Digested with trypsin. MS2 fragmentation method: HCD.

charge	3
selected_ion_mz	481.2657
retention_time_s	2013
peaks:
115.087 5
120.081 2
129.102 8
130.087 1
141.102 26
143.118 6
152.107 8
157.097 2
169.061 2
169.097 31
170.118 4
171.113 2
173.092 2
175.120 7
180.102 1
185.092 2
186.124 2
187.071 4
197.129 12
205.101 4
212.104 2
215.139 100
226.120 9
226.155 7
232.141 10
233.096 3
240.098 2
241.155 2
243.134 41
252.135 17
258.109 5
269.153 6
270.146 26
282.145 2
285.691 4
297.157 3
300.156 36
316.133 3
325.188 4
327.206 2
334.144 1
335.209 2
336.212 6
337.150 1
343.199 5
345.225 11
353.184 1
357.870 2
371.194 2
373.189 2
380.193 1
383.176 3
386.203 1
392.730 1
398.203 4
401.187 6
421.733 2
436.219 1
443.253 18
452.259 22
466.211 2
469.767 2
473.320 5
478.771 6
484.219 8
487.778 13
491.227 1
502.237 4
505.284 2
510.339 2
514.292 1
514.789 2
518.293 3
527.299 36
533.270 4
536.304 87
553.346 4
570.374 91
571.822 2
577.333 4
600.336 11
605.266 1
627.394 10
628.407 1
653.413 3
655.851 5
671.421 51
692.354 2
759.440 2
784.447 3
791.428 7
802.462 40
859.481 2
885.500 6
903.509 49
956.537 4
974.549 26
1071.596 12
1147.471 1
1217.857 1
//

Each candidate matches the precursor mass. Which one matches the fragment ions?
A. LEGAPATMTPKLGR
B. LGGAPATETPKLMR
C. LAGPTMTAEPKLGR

Option A, LEGAPATMTPKLGR. b and y ions matched: 20 for A, 2 for B and 6 for C.

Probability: 0.99
Marked peaks:
- 141.102: int(AP-CO)
- 143.118: int(LG-CO)
- 169.061: int(EG-H2O)
- 169.097: int(AP)
- 171.113: int(LG)
- 173.092: int(AT)
- 175.120: y1+
- 187.071: int(EG)
- 205.101: int(TM-CO)
- 215.139: a2+
- 226.120: int(GAP)
- 226.155: int(PK)
- 232.141: y2+
- 233.096: int(TM)
- 240.098: int(EGA-H2O)
- 243.134: b2+
- 252.135: int(PAT-H2O)
- 258.109: int(EGA)
- 270.146: int(PAT)
- 282.145: b3-H2O+
- 285.691: y5++
- 297.157: int(GAPA)
- 300.156: b3+
- 316.133: int(TMT-H2O)
- 327.206: y6-H2O++
- 334.144: int(TMT)
- 336.212: y6++
- 343.199: a4+
- 345.225: y3+
- 353.184: b4-H2O+
- 371.194: b4+
- 392.730: y7-H2O++
- 401.187: int(PATM)
- 443.253: y8-H2O++
- 452.259: y8++
- 473.320: y4+
- 478.771: y9-H2O++
- 487.778: y9++
- 502.237: int(PATMT)
- 527.299: y10-H2O++
- 536.304: y10++
- 553.346: y5-NH3+
- 570.374: y5+
- 571.822: y11++
- 600.336: y12++
- 653.413: y6-H2O+
- 655.851: y13-H2O++
- 671.421: y6+
- 784.447: y7-H2O+
- 802.462: y7+
- 885.500: y8-H2O+
- 903.509: y8+
- 956.537: y9-H2O+
- 974.549: y9+
- 1071.596: y10+